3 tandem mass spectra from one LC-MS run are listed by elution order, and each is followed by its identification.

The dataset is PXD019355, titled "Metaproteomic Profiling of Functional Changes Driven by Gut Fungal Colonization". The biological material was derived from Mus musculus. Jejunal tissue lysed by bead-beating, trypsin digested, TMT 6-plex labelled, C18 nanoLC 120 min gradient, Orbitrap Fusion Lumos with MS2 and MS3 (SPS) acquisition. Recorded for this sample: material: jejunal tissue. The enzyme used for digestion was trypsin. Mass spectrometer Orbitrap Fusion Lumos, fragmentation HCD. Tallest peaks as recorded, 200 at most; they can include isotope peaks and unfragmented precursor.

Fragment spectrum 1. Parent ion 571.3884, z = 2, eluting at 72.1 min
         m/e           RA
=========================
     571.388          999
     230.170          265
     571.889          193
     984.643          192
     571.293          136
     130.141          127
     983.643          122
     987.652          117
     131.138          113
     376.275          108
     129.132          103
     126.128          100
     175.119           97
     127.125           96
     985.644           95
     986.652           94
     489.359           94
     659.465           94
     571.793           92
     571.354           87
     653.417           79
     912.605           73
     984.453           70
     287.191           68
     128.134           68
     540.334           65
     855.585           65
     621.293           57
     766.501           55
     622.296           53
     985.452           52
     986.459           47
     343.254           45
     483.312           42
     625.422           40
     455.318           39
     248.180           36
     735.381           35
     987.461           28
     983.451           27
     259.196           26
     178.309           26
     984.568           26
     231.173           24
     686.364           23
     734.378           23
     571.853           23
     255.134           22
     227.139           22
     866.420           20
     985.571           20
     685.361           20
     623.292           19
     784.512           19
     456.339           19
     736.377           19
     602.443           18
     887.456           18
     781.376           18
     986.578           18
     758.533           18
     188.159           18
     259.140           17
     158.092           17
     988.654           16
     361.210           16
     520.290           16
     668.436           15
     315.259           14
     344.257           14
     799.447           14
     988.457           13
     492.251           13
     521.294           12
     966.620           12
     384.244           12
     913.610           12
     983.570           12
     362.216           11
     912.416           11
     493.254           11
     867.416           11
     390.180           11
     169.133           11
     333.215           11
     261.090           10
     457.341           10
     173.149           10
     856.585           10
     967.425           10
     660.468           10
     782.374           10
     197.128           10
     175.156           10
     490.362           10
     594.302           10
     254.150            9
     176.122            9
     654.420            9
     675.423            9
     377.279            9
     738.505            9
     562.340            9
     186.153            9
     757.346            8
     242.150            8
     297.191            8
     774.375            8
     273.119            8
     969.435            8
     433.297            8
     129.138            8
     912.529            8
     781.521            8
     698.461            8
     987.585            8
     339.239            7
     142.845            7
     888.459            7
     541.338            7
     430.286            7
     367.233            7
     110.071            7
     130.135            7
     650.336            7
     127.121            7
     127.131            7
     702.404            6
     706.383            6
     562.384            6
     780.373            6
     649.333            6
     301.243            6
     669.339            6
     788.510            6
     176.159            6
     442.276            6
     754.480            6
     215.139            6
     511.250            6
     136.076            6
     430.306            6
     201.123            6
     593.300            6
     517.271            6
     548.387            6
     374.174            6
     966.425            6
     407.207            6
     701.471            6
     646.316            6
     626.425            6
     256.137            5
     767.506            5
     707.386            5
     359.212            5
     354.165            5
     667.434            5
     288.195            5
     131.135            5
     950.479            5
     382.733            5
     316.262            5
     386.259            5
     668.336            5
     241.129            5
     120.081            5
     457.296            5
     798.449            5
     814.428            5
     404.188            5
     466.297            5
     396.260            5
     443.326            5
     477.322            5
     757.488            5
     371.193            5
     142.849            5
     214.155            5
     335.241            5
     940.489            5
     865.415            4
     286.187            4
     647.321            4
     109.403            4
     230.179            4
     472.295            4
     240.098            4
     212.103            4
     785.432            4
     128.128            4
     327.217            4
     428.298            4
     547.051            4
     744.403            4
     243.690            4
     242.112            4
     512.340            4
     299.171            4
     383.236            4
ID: (+229.16)-GPVGILK(+229.16)
Match confidence: 99%
Explained peaks: parent^2 = 571.388, cleaved tag = 230.170, parent^2+i = 571.889, reporter = 130.141, reporter = 131.138, y(1) = 376.275, reporter = 129.132, reporter = 126.128, reporter = 127.125, y(2) = 489.359, y(4) = 659.465, b(5) = 653.417, b(1) = 287.191, reporter = 128.134, b(4) = 540.334, y(6) = 855.585, b(6) = 766.501, b(3) = 483.312, a(5) = 625.422, a(3) = 455.318, a(1) = 259.196, cleaved tag+i = 231.173, y(3) = 602.443, y(5) = 758.533, b(2) = 384.244, y(6)+i = 856.585, y(4)+i = 660.468, y(2)+i = 490.362, PVG internal = 254.150, b(5)+i = 654.420, y(1)+i = 377.279, a(6) = 738.505, reporter = 129.138, b(4)+i = 541.338, PVGI internal = 367.233, reporter = 130.135, reporter = 127.121, reporter = 127.131, parent-H2O^2 = 562.384, a(5)+i = 626.425, b(6)+i = 767.506, b(1)+i = 288.195, reporter = 131.135, reporter = 128.128, y(6)^2 = 428.298, a(4) = 512.340

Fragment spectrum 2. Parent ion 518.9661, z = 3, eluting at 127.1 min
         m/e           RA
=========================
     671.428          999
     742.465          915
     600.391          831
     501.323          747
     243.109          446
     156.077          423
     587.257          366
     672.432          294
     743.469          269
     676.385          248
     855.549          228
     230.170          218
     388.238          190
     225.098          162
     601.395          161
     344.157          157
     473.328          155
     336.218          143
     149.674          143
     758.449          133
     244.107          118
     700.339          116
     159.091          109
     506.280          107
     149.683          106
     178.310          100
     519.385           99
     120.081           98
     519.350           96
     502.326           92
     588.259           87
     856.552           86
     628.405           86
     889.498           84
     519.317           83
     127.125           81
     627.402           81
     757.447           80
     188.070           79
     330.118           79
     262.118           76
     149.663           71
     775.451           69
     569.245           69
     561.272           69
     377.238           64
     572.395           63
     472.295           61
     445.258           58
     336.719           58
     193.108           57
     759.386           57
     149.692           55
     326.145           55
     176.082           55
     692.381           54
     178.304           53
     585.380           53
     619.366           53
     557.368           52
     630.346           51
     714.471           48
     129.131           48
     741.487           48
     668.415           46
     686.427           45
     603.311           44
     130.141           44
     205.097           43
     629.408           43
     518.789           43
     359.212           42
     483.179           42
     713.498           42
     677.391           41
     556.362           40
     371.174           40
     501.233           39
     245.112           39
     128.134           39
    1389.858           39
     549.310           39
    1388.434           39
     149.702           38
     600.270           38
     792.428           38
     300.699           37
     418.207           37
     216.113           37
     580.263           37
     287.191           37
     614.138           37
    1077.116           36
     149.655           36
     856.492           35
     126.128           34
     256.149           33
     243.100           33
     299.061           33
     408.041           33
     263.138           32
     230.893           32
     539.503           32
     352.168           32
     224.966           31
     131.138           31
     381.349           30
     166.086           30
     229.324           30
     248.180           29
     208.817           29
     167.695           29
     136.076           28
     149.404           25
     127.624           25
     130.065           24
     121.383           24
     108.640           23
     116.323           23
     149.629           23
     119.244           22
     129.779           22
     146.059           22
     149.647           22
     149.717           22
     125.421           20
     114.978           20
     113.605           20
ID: (+229.16)-GTIVAALLGWTSH
Match confidence: 99%
Explained peaks: b(5) = 671.428, b(6) = 742.465, b(4) = 600.391, b(3) = 501.323, y(2) = 243.109, y(1) = 156.077, y(5) = 587.257, b(5)+i = 672.432, b(6)+i = 743.469, b(7) = 855.549, cleaved tag = 230.170, b(2) = 388.238, y(2)-H2O = 225.098, b(4)+i = 601.395, y(3) = 344.157, a(3) = 473.328, GW internal = 244.107, y(6) = 700.339, immonium W = 159.091, b(3)+i = 502.326, y(5)+i = 588.259, b(7)+i = 856.552, reporter = 127.125, y(5)-H2O = 569.245, a(4) = 572.395, y(3)-H2O = 326.145, a(6) = 714.471, reporter = 129.131, reporter = 130.141, GW internal+i = 245.112, reporter = 128.134, GW-CO internal = 216.113, b(1) = 287.191, reporter = 126.128, reporter = 131.138

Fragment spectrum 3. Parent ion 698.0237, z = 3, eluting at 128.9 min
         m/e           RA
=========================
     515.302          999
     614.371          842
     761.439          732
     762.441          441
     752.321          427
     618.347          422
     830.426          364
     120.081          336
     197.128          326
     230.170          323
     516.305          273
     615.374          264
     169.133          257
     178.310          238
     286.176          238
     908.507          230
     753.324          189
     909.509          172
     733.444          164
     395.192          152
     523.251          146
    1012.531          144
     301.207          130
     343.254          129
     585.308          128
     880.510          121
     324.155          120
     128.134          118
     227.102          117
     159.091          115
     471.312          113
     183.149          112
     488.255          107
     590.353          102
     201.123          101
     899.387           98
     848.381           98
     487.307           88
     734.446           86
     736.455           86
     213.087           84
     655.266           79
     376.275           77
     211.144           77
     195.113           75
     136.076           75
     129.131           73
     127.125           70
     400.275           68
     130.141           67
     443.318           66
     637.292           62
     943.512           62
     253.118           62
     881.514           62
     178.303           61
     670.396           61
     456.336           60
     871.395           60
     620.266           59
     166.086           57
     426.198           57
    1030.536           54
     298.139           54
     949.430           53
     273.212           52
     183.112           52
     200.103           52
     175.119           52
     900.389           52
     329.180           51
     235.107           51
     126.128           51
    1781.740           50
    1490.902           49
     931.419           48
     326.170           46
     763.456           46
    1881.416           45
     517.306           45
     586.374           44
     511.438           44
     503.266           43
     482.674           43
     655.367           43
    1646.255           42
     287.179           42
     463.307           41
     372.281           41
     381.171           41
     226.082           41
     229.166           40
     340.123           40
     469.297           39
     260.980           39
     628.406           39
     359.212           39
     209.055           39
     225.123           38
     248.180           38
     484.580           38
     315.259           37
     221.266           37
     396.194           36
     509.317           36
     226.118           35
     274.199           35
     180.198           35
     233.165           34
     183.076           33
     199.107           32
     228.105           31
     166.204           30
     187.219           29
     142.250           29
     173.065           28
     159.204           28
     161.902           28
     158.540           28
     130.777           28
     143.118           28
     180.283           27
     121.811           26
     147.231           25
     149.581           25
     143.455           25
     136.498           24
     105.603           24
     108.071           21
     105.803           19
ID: (+229.16)-AVDVFFPPEAQNDFPVA
Match confidence: 90%
Explained peaks: b(3) = 515.302, b(4) = 614.371, b(5) = 761.439, b(5)+i = 762.441, immonium F = 120.081, cleaved tag = 230.170, b(3)+i = 516.305, b(4)+i = 615.374, y(3) = 286.176, b(6) = 908.507, b(6)+i = 909.509, a(5) = 733.444, PPEA internal = 395.192, PPEAQ internal = 523.251, b(1) = 301.207, a(6) = 880.510, PPE internal = 324.155, reporter = 128.134, a(3) = 487.307, a(5)+i = 734.446, PEAQND internal = 655.266, reporter = 129.131, reporter = 127.125, b(2) = 400.275, reporter = 130.141, PPEAQN internal = 637.292, a(6)+i = 881.514, PEAQ internal = 426.198, PEA internal = 298.139, a(1) = 273.212, reporter = 126.128, b(3)+2i = 517.306, a(4) = 586.374, y(3)+i = 287.179, a(2) = 372.281, PPEA internal+i = 396.194